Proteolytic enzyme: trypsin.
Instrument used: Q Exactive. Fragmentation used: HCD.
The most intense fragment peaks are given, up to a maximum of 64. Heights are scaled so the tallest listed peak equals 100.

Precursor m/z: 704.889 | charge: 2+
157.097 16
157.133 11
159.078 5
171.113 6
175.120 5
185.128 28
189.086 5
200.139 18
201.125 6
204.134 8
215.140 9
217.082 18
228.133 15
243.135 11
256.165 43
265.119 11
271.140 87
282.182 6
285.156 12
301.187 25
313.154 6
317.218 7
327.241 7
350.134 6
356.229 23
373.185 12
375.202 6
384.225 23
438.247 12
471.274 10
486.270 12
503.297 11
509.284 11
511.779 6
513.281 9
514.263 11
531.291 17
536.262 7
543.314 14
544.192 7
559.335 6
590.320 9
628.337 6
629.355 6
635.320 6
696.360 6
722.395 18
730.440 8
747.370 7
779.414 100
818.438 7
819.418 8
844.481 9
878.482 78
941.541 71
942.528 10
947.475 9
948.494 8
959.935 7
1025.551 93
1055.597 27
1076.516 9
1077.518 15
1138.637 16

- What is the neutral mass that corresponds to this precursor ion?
  The calculation (m/z − 1.00728) × 2 returns 1407.763 Da.

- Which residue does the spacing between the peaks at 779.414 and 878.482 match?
  That is a gap of 99.068, so it matches valine (V) (residue mass 99.068).

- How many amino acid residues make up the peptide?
  It contains 15 residues.

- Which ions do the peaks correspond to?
  y3 301.19
y4 438.25
y5 509.28
y8 722.40
y9 779.41
y10 878.48
y11 1025.55
y11^2 513.28
y12 1138.64
b2 157.10
b3 271.14
b4 384.23
b5 531.29
b5-NH3 514.26
a4 356.23
a5 503.30
int. VA 171.11
int. NI-CO 200.14
int. NI 228.13
int. GGVA 285.16
int. NIF 375.20

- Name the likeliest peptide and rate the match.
  GVNIFVGGGVAHGPK
Confidence: 99%

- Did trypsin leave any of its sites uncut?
  No, none.

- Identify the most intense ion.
  Ion y9 is the peak at m/z 779.414: the last 9 residues (GGGVAHGPK), charge 1+.

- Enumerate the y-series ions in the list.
  y3, y4, y5, y8, y9, y10, y11 and y12.